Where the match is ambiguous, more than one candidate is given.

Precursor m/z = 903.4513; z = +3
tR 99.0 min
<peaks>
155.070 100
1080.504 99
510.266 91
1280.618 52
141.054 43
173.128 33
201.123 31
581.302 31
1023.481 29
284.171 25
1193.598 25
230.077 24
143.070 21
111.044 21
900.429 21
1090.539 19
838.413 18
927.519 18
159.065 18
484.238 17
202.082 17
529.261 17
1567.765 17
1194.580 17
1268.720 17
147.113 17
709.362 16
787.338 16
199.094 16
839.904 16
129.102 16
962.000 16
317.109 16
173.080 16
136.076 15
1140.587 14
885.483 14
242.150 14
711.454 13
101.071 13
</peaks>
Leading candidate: LSN(+0.98)NVEELLQSSLSLGGQEQAPEHK, 0.55; alternatively LSNN(+0.98)VEELLQSSLSLGGQEQAPEHK, 0.40
Annotation (top candidate): Q immonium 101.071; y1-H2O 129.102; y1 147.113; a2 173.128; b2 201.123; N(+0.98)N-CO internal 202.082; N(+0.98)N internal 230.077; LQ internal 242.150; y2 284.171; SN(+0.98)N internal 317.109; y4 510.266; b5 529.261; y5 581.302; y6 709.362; b7 787.338; y16-NH3^2 839.904; b8 900.429; y9 1023.481; y10 1080.504; y20^2 1090.539; y11 1193.598; y12 1280.618; y15 1567.765

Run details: Organism of origin: Homo sapiens. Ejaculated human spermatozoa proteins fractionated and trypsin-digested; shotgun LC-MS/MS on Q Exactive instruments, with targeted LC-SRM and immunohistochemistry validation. The sample: material: ejaculated spermatozoa. The proteins had been digested by trypsin. Fragmentation method: HCD.